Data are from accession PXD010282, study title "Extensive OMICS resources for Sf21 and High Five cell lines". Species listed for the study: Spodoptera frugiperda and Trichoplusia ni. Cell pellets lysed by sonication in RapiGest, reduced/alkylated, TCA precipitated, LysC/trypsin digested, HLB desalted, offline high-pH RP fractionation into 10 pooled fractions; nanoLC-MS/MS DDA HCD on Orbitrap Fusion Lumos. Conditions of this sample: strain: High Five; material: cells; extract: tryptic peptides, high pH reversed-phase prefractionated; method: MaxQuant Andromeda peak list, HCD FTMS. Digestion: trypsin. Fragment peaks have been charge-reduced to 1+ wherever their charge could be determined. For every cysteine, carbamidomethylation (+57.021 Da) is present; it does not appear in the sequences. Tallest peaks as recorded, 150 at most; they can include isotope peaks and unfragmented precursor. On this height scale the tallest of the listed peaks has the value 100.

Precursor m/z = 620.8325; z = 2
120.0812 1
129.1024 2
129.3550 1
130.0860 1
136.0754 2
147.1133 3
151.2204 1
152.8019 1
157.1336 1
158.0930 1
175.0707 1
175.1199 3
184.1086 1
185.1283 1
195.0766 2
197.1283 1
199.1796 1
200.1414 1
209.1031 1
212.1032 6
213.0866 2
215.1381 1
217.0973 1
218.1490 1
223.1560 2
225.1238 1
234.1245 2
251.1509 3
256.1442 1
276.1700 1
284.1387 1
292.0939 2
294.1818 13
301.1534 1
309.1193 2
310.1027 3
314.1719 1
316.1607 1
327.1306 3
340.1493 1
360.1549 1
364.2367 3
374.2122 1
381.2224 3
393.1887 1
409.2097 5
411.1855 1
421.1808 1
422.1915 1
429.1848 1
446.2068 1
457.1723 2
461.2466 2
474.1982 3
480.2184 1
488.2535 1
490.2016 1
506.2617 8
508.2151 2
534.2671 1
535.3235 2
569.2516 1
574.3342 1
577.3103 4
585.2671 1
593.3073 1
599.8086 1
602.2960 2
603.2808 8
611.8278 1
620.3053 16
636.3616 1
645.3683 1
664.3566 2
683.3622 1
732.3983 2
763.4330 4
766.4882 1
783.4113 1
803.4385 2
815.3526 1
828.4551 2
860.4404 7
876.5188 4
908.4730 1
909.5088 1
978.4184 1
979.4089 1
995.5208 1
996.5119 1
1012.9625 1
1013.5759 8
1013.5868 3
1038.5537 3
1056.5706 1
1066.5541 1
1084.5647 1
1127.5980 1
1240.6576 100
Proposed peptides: {"(-17.03)-QLRPWPFSAR": "90%"}
Modifications: cyclisation to pyroglutamate on the N-terminus | Chemical formula: C59H85N17O13 | Precursor mass error: -0.7 ppm | Explained intensity: 46% | Order taken from the database: Q1-L2, P4-W5, P6-F7
Peak identities:
immonium F 120.08
y1-NH3 158.09
y1 175.12
a2 197.13
b2 225.12
y3-NH3 316.16
b3 381.22
b4-NH3 461.25
y5 577.31
p-H2O²⁺ 611.83
a5 636.36
b5 664.36
y7 860.44
b7 908.47
b8 995.52
a9 1038.55
b9 1066.55
p 1240.66